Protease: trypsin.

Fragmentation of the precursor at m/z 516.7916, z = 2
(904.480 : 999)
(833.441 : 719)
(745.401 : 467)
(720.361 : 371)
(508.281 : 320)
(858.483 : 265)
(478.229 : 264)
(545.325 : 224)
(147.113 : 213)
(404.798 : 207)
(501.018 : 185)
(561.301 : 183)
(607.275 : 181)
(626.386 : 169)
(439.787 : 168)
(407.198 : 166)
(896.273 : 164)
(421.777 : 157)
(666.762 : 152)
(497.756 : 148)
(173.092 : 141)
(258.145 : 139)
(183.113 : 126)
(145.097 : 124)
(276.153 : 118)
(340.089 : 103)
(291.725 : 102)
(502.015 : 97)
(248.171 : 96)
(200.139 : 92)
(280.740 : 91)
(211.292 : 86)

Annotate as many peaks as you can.
147.11 is y(1) | 183.11 is b(2)-NH3 | 200.14 is b(2) | 258.15 is y(2)-H2O | 276.15 is y(2) | 407.20 is y(3) | 478.23 is y(4) | 508.28 is precursor-NH3^2 | 607.28 is y(5) | 626.39 is b(6) | 720.36 is y(6) | 833.44 is y(7) | 904.48 is y(8)

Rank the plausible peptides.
{"KALIEAMEK": "99%"}

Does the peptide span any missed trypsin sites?
Number missed: 1, directly after K1.

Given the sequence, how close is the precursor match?
The error is +0.1 ppm, given a calculated m/z of 516.7915.